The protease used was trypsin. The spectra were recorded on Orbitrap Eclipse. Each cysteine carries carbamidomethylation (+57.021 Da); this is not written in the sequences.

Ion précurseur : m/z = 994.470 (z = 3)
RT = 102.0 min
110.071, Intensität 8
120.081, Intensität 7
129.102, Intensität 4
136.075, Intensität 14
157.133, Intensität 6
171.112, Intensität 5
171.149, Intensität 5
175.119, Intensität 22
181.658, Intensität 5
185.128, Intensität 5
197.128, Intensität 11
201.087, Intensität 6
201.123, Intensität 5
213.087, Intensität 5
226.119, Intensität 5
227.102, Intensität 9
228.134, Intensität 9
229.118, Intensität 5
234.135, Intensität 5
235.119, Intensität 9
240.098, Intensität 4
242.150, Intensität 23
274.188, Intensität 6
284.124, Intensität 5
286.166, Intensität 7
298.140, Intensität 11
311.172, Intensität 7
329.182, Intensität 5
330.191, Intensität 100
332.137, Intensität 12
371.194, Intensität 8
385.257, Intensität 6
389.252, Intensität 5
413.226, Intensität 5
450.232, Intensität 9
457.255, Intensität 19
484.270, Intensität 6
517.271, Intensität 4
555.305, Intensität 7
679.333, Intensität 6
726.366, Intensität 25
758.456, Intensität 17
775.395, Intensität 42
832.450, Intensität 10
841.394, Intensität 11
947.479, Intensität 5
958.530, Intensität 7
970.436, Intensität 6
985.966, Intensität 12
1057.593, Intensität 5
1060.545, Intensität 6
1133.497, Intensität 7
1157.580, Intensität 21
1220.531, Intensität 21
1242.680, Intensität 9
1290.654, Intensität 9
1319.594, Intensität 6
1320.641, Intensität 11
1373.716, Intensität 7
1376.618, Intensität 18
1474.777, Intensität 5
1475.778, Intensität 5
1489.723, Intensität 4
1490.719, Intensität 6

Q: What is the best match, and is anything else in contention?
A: AAVVEFSGPEAVGDYLGVSYEDGNAATHR
Posterior probability: 99%
Alternative assignments: none found

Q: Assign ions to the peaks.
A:
m/z 726.366: y7
m/z 242.150: b3
m/z 175.119: y1
m/z 1157.580: b12
m/z 1220.531: y11
m/z 1376.618: y13
m/z 136.075: immonium Y
m/z 298.140: int. PEA
m/z 841.394: y8
m/z 228.134: int. AVG
m/z 110.071: immonium H
m/z 555.305: y5
m/z 120.081: immonium F
m/z 1133.497: y10
m/z 484.270: y4
m/z 1490.719: y14 isotope
m/z 970.436: y9
m/z 1319.594: y12
m/z 413.226: y3
m/z 284.124: int. GPE
m/z 1489.723: y14

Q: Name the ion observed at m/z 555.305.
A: mz=555.305; ion=y5; description=the last 5 residues (AATHR), charge 1+

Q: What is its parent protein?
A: Uncharacterized protein Rv0877 (Rv0877, P9WKR3), residues 33 to 61.

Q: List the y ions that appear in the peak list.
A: y1, y3, y4, y5, y7, y8, y9, y10, y11, y12, y13 and y14.